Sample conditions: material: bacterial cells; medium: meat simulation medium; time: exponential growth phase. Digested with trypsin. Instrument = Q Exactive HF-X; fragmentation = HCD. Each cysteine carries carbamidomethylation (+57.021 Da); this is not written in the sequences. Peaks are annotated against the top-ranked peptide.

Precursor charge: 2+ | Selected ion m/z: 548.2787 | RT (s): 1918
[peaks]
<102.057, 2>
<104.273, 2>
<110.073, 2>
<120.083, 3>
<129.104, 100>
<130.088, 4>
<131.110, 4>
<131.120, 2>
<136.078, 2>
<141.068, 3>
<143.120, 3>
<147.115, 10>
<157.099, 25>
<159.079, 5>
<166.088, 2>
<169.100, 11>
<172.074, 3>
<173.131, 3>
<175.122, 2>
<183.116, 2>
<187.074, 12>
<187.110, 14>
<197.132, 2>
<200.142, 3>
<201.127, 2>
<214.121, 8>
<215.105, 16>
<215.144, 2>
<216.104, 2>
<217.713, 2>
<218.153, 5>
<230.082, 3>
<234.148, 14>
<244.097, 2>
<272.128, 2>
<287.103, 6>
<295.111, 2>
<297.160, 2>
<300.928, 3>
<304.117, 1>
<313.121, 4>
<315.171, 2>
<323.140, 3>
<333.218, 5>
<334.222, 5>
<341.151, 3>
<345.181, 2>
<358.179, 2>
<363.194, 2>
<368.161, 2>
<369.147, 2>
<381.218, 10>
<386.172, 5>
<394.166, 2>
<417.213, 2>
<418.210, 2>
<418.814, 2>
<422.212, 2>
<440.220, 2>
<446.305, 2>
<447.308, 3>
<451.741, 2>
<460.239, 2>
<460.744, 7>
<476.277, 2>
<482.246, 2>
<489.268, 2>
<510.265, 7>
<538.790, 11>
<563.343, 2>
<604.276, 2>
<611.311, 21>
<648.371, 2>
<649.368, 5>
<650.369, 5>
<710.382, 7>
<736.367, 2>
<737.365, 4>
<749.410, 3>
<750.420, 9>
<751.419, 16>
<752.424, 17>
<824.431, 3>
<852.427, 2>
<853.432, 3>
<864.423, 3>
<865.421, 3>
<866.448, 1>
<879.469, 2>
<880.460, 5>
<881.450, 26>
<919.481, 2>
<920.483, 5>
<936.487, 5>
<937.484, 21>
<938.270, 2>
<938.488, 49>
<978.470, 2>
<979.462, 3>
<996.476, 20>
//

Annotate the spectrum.
147.115 is y1 +K | 218.153 is y2 +A | 381.218 is y3 +Y | 510.265 is y4 +E | 611.311 is y5 +T | 710.382 is y6 +V | 824.431 is y7 +N | 881.450 is y8 +G | 996.476 is y9 +D | 215.105 is b2 +VD | 272.128 is b3 +G | 386.172 is b4 +N | 129.104 is y1-H2O | 130.088 is y1-NH3 | 200.142 is y2-H2O | 201.127 is y2-NH3 | 864.423 is y8-NH3 | 978.470 is y9-H2O | 368.161 is b4-H2O | 369.147 is b4-NH3 | 187.110 is a2 | 358.179 is a4 | 287.103 is internal DGN | 297.160 is internal NVT-H2O | 315.171 is internal NVT | 394.166 is internal TEY | 102.057 is immonium E | 136.078 is immonium Y

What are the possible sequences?
VDGNVTEYAK
Confidence: 0.99
Other candidates: -

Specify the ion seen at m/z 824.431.
It is y7 at m/z 824.431: the last 7 residues (NVTEYAK), charge 1+.